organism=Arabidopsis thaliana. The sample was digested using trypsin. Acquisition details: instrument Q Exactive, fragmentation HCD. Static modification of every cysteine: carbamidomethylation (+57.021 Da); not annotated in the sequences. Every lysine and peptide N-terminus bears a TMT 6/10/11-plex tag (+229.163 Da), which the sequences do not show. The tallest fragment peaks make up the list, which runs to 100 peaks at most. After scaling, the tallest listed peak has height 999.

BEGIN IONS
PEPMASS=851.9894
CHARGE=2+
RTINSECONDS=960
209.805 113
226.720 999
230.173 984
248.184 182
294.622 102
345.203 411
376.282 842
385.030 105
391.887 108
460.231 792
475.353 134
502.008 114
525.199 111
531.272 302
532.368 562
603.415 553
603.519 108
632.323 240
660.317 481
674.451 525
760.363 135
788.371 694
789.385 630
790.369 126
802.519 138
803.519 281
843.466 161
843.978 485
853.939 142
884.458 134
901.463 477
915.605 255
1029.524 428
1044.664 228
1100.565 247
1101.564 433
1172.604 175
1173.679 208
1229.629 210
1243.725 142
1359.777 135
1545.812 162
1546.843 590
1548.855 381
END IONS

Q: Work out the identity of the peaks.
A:
  230.173 whole tag
  345.203 b1
  376.282 y1
  460.231 b2
  475.353 y2
  531.272 b3
  532.368 y3
  603.415 y4
  632.323 a4
  660.317 b4
  674.451 y5
  788.371 b5
  789.385 b5 isotope
  802.519 y6
  843.466 parent-NH3^2+
  901.463 b6
  915.605 y7
  1029.524 b7
  1100.565 b8

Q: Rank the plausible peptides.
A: DDAEQLQAAGVK (99%)

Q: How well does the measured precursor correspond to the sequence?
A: Error in ppm: +19.9 (calculated m/z 851.9724).

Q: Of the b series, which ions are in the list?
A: b1, b2, b3, b4, b5, b6, b7 and b8.

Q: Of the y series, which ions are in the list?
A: y1, y2, y3, y4, y5, y6 and y7.

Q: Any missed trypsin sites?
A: None.